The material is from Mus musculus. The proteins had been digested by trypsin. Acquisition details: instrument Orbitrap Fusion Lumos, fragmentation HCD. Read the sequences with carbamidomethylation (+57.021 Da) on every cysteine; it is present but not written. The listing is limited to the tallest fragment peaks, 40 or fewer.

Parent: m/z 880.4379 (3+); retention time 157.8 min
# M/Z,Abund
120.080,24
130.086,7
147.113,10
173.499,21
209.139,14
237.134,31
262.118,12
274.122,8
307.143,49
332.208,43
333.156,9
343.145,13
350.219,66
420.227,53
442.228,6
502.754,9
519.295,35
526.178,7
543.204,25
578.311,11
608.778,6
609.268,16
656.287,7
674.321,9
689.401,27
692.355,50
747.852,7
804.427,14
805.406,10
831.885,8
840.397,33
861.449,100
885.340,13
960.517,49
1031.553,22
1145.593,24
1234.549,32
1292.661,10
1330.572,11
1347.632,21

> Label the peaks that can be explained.
immonium F	120.080
y1-NH3	130.086
y1	147.113
a2	209.139
b2	237.134
int. FN	262.118
int. LC	274.122
y2	307.143
b3-H2O	332.208
int. FNA	333.156
int. PMN	343.145
b3	350.219
y3	420.227
b9++	502.754
y4	519.295
int. PNTDD	543.204
b5	578.311
b11-H2O++	608.778
b11-NH3++	609.268
int. PNTDDL	656.287
b12++	674.321
y6	689.401
b6	692.355
b13++	747.852
y7	804.427
b15-NH3++	831.885
b15++	840.397
y8	861.449
y9	960.517
y10	1031.553
y11	1145.593
b11	1234.549
y12	1292.661
b12	1347.632

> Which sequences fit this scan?
HVIPMNPNTDDLFNAVGDGIVLCK, 99%

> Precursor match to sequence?
Error +1.3 ppm vs. calculated m/z 880.4367.

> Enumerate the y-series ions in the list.
y1, y2, y3, y4, y6, y7, y8, y9, y10, y11 and y12.

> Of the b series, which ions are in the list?
b2, b3, b5, b6, b9, b11, b12, b13 and b15.